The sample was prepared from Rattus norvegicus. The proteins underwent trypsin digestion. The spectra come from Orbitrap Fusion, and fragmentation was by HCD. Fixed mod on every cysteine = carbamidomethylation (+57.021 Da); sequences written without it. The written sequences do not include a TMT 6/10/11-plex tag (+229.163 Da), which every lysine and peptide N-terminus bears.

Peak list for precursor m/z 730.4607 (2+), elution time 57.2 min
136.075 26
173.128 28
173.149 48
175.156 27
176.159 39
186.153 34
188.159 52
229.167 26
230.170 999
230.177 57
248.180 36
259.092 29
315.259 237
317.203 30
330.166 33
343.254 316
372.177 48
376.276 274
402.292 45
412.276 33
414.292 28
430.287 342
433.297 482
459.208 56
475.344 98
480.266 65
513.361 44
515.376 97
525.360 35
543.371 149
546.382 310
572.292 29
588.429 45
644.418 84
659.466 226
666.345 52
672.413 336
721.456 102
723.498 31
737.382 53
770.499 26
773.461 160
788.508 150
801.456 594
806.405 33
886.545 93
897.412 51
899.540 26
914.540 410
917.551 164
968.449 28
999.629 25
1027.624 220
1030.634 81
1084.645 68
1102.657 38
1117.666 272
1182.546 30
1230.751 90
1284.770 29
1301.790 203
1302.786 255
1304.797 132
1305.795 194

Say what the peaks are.
y1 +K (376.28), y2 +G (433.30), y3 +L (546.38), y4 +L (659.47), y5 +E (788.51), y6 +E (917.55), y7 +L (1030.63), y8 +S (1117.67), b1 +L (343.25), b2 +S (430.29), b3 +L (543.37), b4 +E (672.41), b5 +E (801.46), b6 +L (914.54), b7 +L (1027.62), b8 +G (1084.65), y5-H2O (770.50), y6-H2O (899.54), b2-H2O (412.28), b3-H2O (525.36), a1 (315.26), a2 (402.29), a3 (515.38), a4 (644.42), a5 (773.46), a6 (886.55), a7 (999.63), precursor-H2O++ (721.46), int EE (259.09), int SLE (330.17), int LEE (372.18), int SLEE (459.21), whole tag (230.17)

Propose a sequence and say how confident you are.
LSLEELLGK (firm, 99%)

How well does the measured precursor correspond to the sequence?
From the calculated m/z, 730.4604, an error of +0.4 ppm follows.